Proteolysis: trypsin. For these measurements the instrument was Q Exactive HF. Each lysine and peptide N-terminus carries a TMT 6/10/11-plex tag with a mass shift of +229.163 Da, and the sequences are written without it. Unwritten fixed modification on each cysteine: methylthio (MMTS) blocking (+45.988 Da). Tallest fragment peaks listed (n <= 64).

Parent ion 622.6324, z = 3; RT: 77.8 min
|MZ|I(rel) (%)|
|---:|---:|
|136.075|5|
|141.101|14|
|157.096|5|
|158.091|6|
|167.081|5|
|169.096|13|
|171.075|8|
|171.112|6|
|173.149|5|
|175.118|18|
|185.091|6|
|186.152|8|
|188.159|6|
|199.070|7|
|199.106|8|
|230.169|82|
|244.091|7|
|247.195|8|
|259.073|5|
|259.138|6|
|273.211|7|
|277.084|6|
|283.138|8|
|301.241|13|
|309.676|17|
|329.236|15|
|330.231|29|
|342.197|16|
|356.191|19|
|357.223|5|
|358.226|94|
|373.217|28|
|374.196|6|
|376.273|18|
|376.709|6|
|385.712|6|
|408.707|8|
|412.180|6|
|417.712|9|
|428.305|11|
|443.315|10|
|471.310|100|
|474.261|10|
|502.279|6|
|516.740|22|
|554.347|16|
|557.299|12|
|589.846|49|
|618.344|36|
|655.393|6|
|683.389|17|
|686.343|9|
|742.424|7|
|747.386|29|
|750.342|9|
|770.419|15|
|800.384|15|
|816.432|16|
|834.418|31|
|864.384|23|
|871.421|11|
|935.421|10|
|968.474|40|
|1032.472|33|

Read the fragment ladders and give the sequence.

Precursor m/z 622.6324, charge 3+, neutral mass 1864.875 Da.

Take water plus a proton (19.018) as the start and read the y series from the C-terminus:
y1 175.118: +156.100 = R
y3 373.217: +198.099 = a mass that would fit P + T
y4 474.261: +101.044 = T
y6 750.342: +276.081 = a mass that would fit E + M(+15.99)
y7 864.384: +114.042 = N
y8 935.421: +71.037 = A
y9 1032.472: +97.051 = P
How far from the last y ion to MH+? 833.41 = residues left unassigned

b series | from N-terminus | start H+ (1.007):
b1 358.226: +357.219 = Q with the terminal +229.16
b2 471.310: +113.084 = L/I
b3 618.344: +147.034 = M(+15.99)
b4 747.386: +129.042 = E
b5 834.418: +87.032 = S

Partial sequence: QLM(ox)ESPAN[276.081 Da]T[198.099 Da]R. L is written for L/I.

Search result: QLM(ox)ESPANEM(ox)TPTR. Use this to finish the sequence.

EM(ox) accounts for the 276.081 gap (calc. 276.078).
PT accounts for the 198.099 gap (calc. 198.100).
The whole peptide comes to 1864.886 Da, against 1864.875 measured.

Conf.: confident
Interpreted peaks: 141.10 = PA-CO internal, 157.10 = SP-CO internal, 158.09 = y1-NH3, 167.08 = SP-H2O internal, 169.10 = PA internal, 171.11 = TP-CO internal, 175.12 = y1, 185.09 = SP internal, 199.11 = TP internal, 230.17 = whole tag, 244.09 = NE internal, 259.07 = M(ox)E-H2O internal, 259.14 = y2-NH3, 277.08 = M(ox)E internal, 283.14 = PAN internal, 330.23 = a1, 356.19 = y3-NH3, 358.23 = b1, 373.22 = y3, 412.18 = PANE internal, 443.32 = a2, 471.31 = b2, 474.26 = y4, 516.74 = y9 2+, 554.35 = b3-CH4SO, 557.30 = y5-CH4SO, 618.34 = b3, 683.39 = b4-CH4SO, 686.34 = y6-CH4SO, 747.39 = b4, 750.34 = y6, 770.42 = b5-CH4SO, 800.38 = y7-CH4SO, 834.42 = b5, 864.38 = y7, 871.42 = y8-CH4SO, 935.42 = y8, 968.47 = y9-CH4SO, 1032.47 = y9